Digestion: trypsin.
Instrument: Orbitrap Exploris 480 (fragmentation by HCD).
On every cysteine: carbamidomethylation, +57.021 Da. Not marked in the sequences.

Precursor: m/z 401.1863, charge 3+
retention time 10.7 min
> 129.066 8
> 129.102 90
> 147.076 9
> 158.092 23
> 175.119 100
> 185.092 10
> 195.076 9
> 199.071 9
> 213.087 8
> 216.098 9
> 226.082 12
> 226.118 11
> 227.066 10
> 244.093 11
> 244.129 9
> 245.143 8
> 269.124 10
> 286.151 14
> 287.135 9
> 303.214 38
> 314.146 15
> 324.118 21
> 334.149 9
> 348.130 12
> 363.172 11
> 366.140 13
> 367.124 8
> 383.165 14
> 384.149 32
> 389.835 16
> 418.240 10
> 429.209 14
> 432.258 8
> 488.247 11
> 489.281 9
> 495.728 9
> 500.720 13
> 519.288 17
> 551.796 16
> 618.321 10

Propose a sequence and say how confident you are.
NPDEQEADKR (near certain)

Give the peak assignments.
- 175.12: y1
- 303.21: y2
- 418.24: y3
- 489.28: y4
- 245.14: y4^2
- 618.32: y5
- 495.73: y8^2
- 363.17: y9^3
- 158.09: y1-17
- 429.21: y7-18^2
- 195.08: b2-17